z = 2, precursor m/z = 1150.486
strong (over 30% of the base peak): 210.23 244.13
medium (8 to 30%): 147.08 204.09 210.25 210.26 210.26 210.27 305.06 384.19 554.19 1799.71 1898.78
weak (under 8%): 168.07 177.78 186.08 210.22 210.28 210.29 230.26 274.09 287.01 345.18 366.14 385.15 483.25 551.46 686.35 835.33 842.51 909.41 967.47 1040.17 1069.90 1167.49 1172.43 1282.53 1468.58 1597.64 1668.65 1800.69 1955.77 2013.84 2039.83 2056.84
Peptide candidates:
1) GELEHSQQEEDGEEAMVGTPQ (0.99)
Matched intensity: 47%
Cleavages seen: 11 of 20
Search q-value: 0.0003
Protein: Chromogranin-A (Chga, P26339)
Location: 303-323
Species: Mus musculus
Ions assigned: y1 147.08, y2 244.13, y3 345.18, y4-H2O 384.19, y5-H2O 483.25, b8 909.41, b10 1167.49, b11 1282.53, b13 1468.58, b14 1597.64, b15 1668.65, b16 1799.71, b17 1898.78, b18 1955.77, b19-NH3 2039.83, b19 2056.84

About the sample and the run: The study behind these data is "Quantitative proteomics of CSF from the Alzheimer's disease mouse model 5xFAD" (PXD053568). The material is from Mus musculus. The sample: material: cerebrospinal fluid. The digestion used trypsin. The mass spectrometer used was Q Exactive HF, with HCD as the fragmentation method.